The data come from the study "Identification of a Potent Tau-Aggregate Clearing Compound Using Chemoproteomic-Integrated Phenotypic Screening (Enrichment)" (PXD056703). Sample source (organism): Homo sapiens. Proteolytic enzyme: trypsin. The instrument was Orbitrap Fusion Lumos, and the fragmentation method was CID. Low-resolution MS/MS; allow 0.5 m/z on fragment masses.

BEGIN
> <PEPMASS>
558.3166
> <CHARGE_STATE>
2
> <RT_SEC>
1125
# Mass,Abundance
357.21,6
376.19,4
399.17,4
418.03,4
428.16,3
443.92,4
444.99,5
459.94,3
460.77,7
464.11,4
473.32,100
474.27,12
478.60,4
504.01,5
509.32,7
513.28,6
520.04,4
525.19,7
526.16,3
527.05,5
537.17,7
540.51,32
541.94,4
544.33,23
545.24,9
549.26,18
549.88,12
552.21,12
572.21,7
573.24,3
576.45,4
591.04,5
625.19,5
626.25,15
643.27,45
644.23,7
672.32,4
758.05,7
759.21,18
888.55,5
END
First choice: LNESQAPK[+229.1629] (99%)
Mods: a TMT 6/10/11-plex tag on K8; Molecular formula: C45[13C]4H83N12[15N]O16; Precursor mass error: +0.1 ppm; Explained intensity: 60%; Bonds covered: 6 of 7; Source protein: Immunoglobulin G-binding protein A (spa, P38507); Taxon: Staphylococcus aureus; Stretches of unproven order: L1-N2
Interpreted peaks: 357.21 [b3]; 376.19 [y1]; 473.32 [y2]; 474.27 [y2 13C]; 544.33 [y3]; 545.24 [y3 13C]; 549.26 [precursor-H2O++]; 572.21 [b5]; 573.24 [b5 13C]; 625.19 [b6-H2O]; 626.25 [b6-NH3]; 643.27 [b6]; 644.23 [b6 13C]; 672.32 [y4]; 888.55 [y6]